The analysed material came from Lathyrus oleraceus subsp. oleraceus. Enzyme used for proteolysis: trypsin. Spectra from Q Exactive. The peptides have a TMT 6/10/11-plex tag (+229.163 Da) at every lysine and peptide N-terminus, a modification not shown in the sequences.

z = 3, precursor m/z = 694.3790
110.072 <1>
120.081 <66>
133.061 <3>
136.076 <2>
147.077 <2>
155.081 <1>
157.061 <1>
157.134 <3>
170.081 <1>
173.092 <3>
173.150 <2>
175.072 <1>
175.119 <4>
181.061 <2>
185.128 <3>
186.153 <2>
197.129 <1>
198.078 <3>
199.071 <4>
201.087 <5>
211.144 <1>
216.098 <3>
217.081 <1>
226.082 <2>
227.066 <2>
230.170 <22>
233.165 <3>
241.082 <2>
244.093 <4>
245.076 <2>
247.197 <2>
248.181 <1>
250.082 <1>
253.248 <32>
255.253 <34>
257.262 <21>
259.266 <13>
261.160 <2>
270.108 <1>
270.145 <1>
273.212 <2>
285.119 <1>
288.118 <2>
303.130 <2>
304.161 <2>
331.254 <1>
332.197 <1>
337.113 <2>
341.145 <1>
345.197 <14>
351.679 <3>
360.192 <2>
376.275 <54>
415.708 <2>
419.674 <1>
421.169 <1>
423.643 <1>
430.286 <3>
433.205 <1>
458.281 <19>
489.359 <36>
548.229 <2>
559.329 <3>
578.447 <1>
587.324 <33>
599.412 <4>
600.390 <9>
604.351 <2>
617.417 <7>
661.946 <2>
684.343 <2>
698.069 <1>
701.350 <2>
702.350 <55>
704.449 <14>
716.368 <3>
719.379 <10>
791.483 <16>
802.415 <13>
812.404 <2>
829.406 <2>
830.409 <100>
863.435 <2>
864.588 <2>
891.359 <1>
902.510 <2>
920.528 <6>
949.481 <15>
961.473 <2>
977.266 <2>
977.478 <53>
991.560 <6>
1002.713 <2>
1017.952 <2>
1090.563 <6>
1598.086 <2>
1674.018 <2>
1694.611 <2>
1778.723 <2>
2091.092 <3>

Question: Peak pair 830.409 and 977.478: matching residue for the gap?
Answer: The step is 147.069; phenylalanine (F) has residue mass 147.068 and matches it.

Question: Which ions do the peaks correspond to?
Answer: immonium F (120.081) | int. SS-CO (147.077) | int. SS-H2O (157.061) | int. LA-CO (157.134) | int. AE-CO (173.092) | int. SS (175.072) | int. LA (185.128) | int. ES-H2O (199.071) | int. AE (201.087) | int. SQ (216.098) | int. ES (217.081) | int. ED-H2O (227.066) | intact tag (230.170) | int. FL-CO (233.165) | int. DQ (244.093) | int. ED (245.076) | int. FL (261.160) | int. AES-H2O (270.108) | int. SSQ-H2O (285.119) | int. AES (288.118) | int. SSQ (303.130) | int. FLA (332.197) | b1 (345.197) | y1 (376.275) | a2 (430.286) | b2 (458.281) | y2 (489.359) | a3 (559.329) | b3 (587.324) | y3-H2O (599.412) | y3-NH3 (600.390) | y3 (617.417) | b4-H2O (684.343) | b4 (702.350) | y4 (704.449) | y5 (791.483) | a5 (802.415) | b5-H2O (812.404) | b5 (830.409) | y6-H2O (902.510) | y6 (920.528) | a6 (949.481) | b6 (977.478) | y7 (991.560) | b7 (1090.563)

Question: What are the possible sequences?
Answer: DIEDQFLAESSQLK, 99%

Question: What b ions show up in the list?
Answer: b1, b2, b3, b4, b5, b6 and b7.

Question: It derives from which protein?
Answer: NAB domain-containing protein (KIW84_070753, A0A9D4VIP6, Pisum sativum), residues 459 to 472.